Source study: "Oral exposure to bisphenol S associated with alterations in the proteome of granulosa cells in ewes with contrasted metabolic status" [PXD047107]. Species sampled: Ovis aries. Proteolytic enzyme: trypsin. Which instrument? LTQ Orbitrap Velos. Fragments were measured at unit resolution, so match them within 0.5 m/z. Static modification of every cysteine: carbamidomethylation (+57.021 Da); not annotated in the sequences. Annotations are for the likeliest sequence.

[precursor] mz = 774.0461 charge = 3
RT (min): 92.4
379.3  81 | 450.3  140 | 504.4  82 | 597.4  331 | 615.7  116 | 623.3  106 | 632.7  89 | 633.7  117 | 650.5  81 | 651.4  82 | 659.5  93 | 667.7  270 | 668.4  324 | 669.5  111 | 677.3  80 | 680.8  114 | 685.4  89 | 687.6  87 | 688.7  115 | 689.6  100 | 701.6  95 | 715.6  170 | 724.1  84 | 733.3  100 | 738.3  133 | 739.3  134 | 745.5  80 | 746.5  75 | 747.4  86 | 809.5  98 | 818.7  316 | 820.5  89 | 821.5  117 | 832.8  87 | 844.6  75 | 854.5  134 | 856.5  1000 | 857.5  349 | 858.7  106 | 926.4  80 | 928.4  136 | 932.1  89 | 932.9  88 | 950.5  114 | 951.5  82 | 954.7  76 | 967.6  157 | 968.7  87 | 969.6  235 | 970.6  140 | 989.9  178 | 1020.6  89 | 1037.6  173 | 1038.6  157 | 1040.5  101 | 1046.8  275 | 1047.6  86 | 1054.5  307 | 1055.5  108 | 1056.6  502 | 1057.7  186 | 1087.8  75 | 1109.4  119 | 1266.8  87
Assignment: unknown
Precursor neutral mass: 2319.116 Da